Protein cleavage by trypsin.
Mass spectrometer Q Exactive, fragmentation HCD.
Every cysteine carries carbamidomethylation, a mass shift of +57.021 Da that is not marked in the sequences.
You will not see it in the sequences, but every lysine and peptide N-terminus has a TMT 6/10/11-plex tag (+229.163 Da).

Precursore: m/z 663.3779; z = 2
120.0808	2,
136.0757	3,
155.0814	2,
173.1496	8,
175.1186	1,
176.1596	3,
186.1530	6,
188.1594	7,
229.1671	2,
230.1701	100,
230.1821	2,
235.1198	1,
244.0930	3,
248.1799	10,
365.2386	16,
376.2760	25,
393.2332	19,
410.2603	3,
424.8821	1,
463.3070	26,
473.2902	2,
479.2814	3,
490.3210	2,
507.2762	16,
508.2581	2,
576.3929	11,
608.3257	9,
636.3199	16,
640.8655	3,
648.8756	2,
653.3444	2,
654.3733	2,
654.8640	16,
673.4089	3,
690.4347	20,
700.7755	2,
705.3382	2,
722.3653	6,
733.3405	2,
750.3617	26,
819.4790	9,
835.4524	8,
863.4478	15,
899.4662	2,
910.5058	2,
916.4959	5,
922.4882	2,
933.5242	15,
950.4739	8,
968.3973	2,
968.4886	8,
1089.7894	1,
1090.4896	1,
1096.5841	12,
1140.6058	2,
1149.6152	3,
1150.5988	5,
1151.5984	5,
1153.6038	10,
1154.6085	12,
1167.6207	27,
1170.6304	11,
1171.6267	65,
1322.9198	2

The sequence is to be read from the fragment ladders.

In neutral form, the 2+ precursor at m/z 663.3779 has a mass of 1324.741 Da.

Starting from water plus a proton (19.018), the y series reads from the C-terminus:
y1 376.2760: +357.2582 = K(+229.16)
y2 463.3070: +87.0310 = S
y3 576.3929: +113.0859 = L/I
y4 690.4347: +114.0418 = N
y5 819.4790: +129.0443 = E
y6 933.5242: +114.0452 = N
From: last y ion; to: whole peptide (MH+); difference: 392.22 = Y with the terminal +229.16

b series from the N-terminal end, starting value H+ (1.007):
b1 393.2332: +392.2259 = Y with the terminal +229.16
b2 507.2762: +114.0430 = N
b3 636.3199: +129.0437 = E
b4 750.3617: +114.0418 = N
b5 863.4478: +113.0861 = L/I
b6 950.4739: +87.0261 = S
Going from the last b ion to the whole peptide (MH+ minus water): 357.26 = K(+229.16)

The matched peptide reads YNENLSK and has a calculated mass of 1324.739 Da. Telling L from I takes more than these masses.

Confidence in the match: almost certain, 99%
Assignments:
| m/z | ion |
|---|---|
| 136.0757 | imm(Y) |
| 230.1701 | intact tag |
| 244.0930 | internal NE |
| 365.2386 | a1 |
| 376.2760 | y1 |
| 393.2332 | b1 |
| 463.3070 | y2 |
| 479.2814 | a2 |
| 507.2762 | b2 |
| 576.3929 | y3 |
| 608.3257 | a3 |
| 636.3199 | b3 |
| 654.3733 | precursor-H2O++ |
| 654.8640 | precursor-NH3++ |
| 673.4089 | y4-NH3 |
| 690.4347 | y4 |
| 722.3653 | a4 |
| 733.3405 | b4-NH3 |
| 750.3617 | b4 |
| 819.4790 | y5 |
| 835.4524 | a5 |
| 863.4478 | b5 |
| 916.4959 | y6-NH3 |
| 922.4882 | a6 |
| 933.5242 | y6 |
| 950.4739 | b6 |